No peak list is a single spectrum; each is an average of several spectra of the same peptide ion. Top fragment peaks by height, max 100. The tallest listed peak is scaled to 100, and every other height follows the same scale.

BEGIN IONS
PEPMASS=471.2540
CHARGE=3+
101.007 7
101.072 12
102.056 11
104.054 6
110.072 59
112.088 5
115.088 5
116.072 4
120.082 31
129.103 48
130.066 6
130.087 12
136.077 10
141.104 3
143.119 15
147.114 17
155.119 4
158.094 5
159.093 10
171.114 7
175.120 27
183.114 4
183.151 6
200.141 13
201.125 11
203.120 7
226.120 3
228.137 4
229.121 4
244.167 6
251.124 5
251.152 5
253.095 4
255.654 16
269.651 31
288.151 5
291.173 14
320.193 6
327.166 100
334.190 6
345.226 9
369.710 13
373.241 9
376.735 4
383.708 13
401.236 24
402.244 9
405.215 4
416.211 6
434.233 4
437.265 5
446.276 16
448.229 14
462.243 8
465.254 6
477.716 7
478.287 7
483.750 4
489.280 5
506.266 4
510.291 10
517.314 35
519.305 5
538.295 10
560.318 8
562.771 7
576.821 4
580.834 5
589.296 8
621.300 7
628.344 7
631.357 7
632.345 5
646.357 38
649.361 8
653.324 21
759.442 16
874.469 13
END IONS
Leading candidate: RMIHDLEATGIR
Chance of being right: 0.99
Mods: none
Chemical formula: C59H102N20O18S
Intensity explained: 57%
Protein's organism: Escherichia coli
Assignments: 102.056 immonium E, 104.054 immonium M, 110.072 immonium H, 112.088 immonium R-NH3, 143.119 int GI-CO, 158.094 y1-NH3, 171.114 int GI, 175.120 y1, 201.125 int DL-CO, 229.121 int DL, 251.152 int IH, 253.095 int HD, 269.651 b4++, 288.151 b2, 327.166 b5++, 345.226 y3, 373.241 a3, 383.708 b6++, 401.236 b3, 402.244 b3 isotope, 446.276 y4, 448.229 b7++, 465.254 parent-H2O+++, 483.750 b8++, 506.266 y9++, 517.314 y5, 538.295 b4, 646.357 y6, 653.324 b5, 759.442 y7, 874.469 y8

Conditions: In terms of species, the sample is from Escherichia coli. Acquired with HCD fragmentation.